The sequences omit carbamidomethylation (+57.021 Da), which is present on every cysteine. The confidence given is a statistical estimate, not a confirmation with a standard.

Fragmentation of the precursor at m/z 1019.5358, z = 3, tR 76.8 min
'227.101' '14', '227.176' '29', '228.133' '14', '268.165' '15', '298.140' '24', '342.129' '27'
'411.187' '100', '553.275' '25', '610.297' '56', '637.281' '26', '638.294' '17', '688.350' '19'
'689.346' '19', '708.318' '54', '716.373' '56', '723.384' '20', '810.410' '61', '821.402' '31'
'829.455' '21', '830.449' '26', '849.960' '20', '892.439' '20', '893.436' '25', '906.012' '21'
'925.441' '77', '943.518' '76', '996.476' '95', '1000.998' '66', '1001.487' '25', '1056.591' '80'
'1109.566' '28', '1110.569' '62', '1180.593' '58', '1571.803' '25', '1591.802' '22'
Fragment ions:
227.101  internal-PE
227.176  internal-II
268.165  internal-PAV
298.140  internal-PEA
342.129  internal-DPE
411.187  internal-PPTD
553.275  y4+
610.297  y5+
637.281  internal-PPTDPE
688.350  internal-PAVCFI
723.384  y6+
810.410  y7+
925.441  y8+
943.518  b9+
996.476  y9+
1000.998  y19++
1056.591  b10+
1109.566  y10+
1180.593  y11+
Putative peptide: LAAPAVCFIIPPTDPEALALADSLGSQYR (prob. 90%)
Modifications: only the fixed ones; Molecular formula: C138H218N34O42S; Bonds covered: 10 of 28; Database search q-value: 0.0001; Protein: Periplakin (Ppl, Q9R269); Precursor neutral mass: 3055.586 Da; Residues the ladder does not order: L1-I9, P11-L18, S26-R29

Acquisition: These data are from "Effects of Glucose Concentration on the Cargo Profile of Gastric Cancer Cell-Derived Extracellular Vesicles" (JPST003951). Sample: Mus musculus. Conditions of this sample: strain: GAN-KP gastric cancer cells; material: extracellular vesicles from conditioned medium. The digest was prepared with trypsin. Acquired on Q Exactive.